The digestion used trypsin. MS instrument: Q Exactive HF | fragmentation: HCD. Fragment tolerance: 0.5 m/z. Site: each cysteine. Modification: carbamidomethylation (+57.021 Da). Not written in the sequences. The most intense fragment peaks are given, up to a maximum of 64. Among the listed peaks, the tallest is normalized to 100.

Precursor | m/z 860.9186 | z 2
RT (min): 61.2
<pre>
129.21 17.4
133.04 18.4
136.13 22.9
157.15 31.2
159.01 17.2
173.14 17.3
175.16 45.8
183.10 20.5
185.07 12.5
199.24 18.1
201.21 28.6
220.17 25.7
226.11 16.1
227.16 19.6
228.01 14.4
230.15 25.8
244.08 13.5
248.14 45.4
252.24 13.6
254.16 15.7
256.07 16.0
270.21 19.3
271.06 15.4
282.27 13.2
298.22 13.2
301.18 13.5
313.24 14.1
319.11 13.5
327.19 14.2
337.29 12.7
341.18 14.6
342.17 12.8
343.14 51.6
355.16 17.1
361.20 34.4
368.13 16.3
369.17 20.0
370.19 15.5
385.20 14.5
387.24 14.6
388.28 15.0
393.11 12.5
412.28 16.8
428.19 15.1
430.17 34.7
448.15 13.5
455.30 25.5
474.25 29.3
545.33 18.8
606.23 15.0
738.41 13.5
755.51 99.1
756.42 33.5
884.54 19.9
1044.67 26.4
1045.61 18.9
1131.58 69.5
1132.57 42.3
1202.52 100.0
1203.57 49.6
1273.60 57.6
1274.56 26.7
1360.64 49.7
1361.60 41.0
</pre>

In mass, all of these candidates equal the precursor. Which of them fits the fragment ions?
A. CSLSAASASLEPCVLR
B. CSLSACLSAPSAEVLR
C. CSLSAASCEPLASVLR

Chosen: C (CSLSAASCEPLASVLR). How many b and y ions match? 10 for A, 8 for B and 14 for C.

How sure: 99%
Peak labels: 1202.52 [y11] | 755.51 [y7] | 1131.58 [y10] | 1273.60 [y12] | 343.14 [b3-H2O] | 1360.64 [y13] | 1203.57 [y11 M+1] | 175.16 [y1] | 248.14 [b2] | 1132.57 [y10 M+1] | 1361.60 [y13 M+1] | 430.17 [b4-H2O] | 361.20 [b3] | 756.42 [y7 M+1] | 157.15 [y1-H2O] | 474.25 [y4] | 1274.56 [y12 M+1] | 1044.67 [y9] | 230.15 [b2-H2O] | 220.17 [a2] | 884.54 [y8] | 270.21 [y2-H2O] | 1045.61 [y9 M+1] | 545.33 [y5] | 133.04 [a1] | 387.24 [y3] | 738.41 [y7-NH3] | 448.15 [b4]